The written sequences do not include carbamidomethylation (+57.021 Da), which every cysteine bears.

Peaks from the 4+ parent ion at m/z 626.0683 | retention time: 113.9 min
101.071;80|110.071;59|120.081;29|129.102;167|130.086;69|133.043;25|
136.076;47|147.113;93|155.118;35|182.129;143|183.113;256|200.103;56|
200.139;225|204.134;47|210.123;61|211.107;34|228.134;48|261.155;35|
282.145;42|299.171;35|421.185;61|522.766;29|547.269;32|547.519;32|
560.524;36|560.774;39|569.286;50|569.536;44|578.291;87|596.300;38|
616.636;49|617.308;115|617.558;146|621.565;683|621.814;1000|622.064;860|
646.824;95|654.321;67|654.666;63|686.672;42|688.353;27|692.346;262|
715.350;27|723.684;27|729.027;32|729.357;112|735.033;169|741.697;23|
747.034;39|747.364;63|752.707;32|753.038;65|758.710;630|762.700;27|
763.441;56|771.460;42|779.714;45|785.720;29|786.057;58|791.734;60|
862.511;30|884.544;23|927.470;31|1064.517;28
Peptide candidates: {"QVAQNLDRFHTFPRLAGECGGK": "very strong, 99%"}
Modified residues: only the fixed ones; Monoisotopic mass: 2500.2394 Da; Error: +1.9 ppm; Matched intensity: 75%; Cleavages seen: 14 of 21; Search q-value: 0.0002; Measured neutral mass: 2500.244 Da; Residues whose order the peaks leave open: N5-L6, R8-F9, P13-E18
Fragment matches: {"a1+": 101.071, "imm. H": 110.071, "imm. F": 120.081, "y1-H2O+": 129.102, "y1-NH3+": 130.086, "imm. C(cam)": 133.043, "y1+": 147.113, "int AQ": 200.103, "a2+": 200.139, "y2+": 204.134, "b2-H2O+": 210.123, "b2-NH3+": 211.107, "b2+": 228.134, "y3+": 261.155, "b3-NH3+": 282.145, "b3+": 299.171, "y4+": 421.185, "y10++": 522.766, "y20++++": 569.286, "y20++++ isotope": 569.536, "y15+++": 578.291, "y11++": 596.300, "y16+++": 616.636, "prec-H2O++++": 621.565, "prec-NH3++++": 621.814, "prec-NH3++++ isotope": 622.064, "y12++": 646.824, "y18+++": 692.346, "y13++": 715.350, "y19+++": 735.033, "y20+++": 758.710, "b21+++": 785.720, "b21+++ isotope": 786.057, "y21+++": 791.734}

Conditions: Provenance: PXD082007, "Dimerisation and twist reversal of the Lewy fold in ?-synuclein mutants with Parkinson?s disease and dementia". Sample from Homo sapiens. The digest was prepared with trypsin. Note that fragmentation was by HCD.